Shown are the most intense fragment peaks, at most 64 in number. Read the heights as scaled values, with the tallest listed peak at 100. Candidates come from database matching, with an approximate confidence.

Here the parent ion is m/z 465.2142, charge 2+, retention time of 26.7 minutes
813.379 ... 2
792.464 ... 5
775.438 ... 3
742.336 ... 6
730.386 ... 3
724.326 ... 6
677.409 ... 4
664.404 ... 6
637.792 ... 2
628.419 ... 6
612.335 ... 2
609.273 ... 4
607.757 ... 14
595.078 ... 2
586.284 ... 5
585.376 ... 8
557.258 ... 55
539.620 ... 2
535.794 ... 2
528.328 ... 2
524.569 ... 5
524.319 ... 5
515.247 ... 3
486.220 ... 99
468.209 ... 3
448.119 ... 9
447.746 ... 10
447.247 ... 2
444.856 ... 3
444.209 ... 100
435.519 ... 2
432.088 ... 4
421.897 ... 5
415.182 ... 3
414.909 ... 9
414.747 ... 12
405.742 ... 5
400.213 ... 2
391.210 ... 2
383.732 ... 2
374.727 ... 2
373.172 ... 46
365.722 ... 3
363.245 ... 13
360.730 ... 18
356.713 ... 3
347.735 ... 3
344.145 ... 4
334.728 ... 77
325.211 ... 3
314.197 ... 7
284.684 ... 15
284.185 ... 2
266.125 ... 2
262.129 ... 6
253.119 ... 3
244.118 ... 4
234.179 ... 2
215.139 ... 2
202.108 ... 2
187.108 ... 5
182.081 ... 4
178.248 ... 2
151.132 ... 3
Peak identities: y3 +PEQ 373.172; y4 +A 444.209; y5 +A 515.247; y6 +A 586.284; b3 +DEV 344.145; b4 +A 415.182; b5 +A 486.220; b6 +A 557.258; b5-H2O 468.209
Suggested sequence: DEVAAAPEQ
P(correct): 0.99
Modifications: none | Molecular formula: C38H60N10O17 | Calculated monoisotopic mass: 928.4138 Da | Precursor mass error: +0.1 ppm | Intensity explained: 48% | Backbone bonds with an ion: 4 of 8 | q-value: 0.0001 | Precursor neutral mass: 928.414 Da | Order not shown by the fragments: D1-V3, P7-Q9

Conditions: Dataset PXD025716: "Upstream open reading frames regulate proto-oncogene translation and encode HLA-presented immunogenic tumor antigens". The biological material was derived from Homo sapiens. Immunopeptidome study searching for HLA class I ligands derived from upstream open reading frames (uORFs) in malignant and benign tissues to find tumor-associated antigens. This deposit holds only benign CD34-enriched hematopoietic progenitor cells from five donors, each measured in 3 to 5 technical replicate injections. Sample details: material: CD34-enriched hematopoietic progenitor cells from mobilized blood; clinical group: benign (no hematological malignancy); extract: HLA class I peptides (W6/32 immunoaffinity); method: nano-LC-MS/MS, Orbitrap Fusion Lumos, CID, positive. No protease was used to prepare these peptides. Fragmentation used: CID.